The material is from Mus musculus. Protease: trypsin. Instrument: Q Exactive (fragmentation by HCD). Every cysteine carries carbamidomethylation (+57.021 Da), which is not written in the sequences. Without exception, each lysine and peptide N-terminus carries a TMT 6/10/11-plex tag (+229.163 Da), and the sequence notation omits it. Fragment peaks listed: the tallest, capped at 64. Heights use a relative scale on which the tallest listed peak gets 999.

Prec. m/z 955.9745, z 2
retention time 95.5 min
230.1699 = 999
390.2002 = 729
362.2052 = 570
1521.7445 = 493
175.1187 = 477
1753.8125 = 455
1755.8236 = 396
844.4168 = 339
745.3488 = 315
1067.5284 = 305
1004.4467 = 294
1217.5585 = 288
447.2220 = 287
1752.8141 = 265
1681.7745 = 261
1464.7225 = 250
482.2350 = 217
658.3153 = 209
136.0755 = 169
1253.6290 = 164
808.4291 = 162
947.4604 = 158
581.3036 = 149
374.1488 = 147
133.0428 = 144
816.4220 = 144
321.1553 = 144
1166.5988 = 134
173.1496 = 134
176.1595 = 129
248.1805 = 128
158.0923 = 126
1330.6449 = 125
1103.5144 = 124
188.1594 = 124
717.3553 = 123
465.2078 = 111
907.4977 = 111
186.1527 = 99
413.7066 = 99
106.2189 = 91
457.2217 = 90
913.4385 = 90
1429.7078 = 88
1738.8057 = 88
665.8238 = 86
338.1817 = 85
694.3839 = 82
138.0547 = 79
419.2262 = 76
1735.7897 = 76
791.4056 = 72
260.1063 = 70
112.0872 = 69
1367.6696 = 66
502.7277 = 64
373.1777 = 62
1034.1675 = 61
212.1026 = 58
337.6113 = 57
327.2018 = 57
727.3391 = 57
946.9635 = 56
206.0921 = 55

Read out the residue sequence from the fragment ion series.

Precursor (2+) at m/z 955.9745: neutral mass 1909.934 Da.

The y ions, taken from the C-terminus, build up from water plus a proton (19.018):
y1 175.1187: +156.1009 = R
y2 338.1817: +163.0630 = Y
y4 482.2350: +144.0533 = maybe G + S; order not shown
y5 581.3036: +99.0686 = V
y6 694.3839: +113.0803 = L/I
y7 808.4291: +114.0452 = N
y8 907.4977: +99.0686 = V
y9 1067.5284: +160.0307 = C(+57.02)
y10 1166.5988: +99.0704 = V
y11 1253.6290: +87.0302 = S
y12 1367.6696: +114.0406 = N
y13 1464.7225: +97.0529 = P
y14 1521.7445: +57.0220 = G
Last y ion to whole peptide (MH+): 389.20 = C(+57.02) with the terminal +229.16

b-ion ladder, read starting at the N-terminus, from a single proton (1.007):
b1 390.2002: +389.1929 = C(+57.02) with the terminal +229.16
b2 447.2220: +57.0218 = G
b4 658.3153: +211.0933 = maybe N + P; order not shown
b5 745.3488: +87.0335 = S
b6 844.4168: +99.0680 = V
b7 1004.4467: +160.0299 = C(+57.02)
b8 1103.5144: +99.0677 = V
b9 1217.5585: +114.0441 = N
b10 1330.6449: +113.0864 = L/I
b11 1429.7078: +99.0629 = V

From these steps alone: CGPNSVCVNLV[144.0533]YR. L is written for L/I.

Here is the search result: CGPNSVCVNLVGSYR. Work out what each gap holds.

The gap of 144.0533 is GS, calculated 144.053.
The whole peptide comes to 1909.934 Da, against 1909.934 measured.

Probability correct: 99%
Peak annotations: y1 (175.12), y2 (338.18), y4 (482.24), y5 (581.30), y6 (694.38), y7 (808.43), y8 (907.50), y9 (1067.53), y10 (1166.60), y11 (1253.63), y12 (1367.67), y13 (1464.72), y14 (1521.74), b1 (390.20), b2 (447.22), b4 (658.32), b5 (745.35), b6 (844.42), b7 (1004.45), b8 (1103.51), b9 (1217.56), b10 (1330.64), b11 (1429.71), y1-NH3 (158.09), y2-NH3 (321.16), y4-NH3 (465.21), y7-NH3 (791.41), b5-H2O (727.34), a1 (362.21), a2 (419.23), a5 (717.36), a6 (816.42), precursor-H2O++ (946.96), precursor-NH3++ (947.46), int. PN (212.10), int. VC (260.11), int. VNL (327.20), int. CVN (374.15), imm. R-NH3 (112.09), imm. C(cam) (133.04), imm. Y (136.08), tag ion (230.17)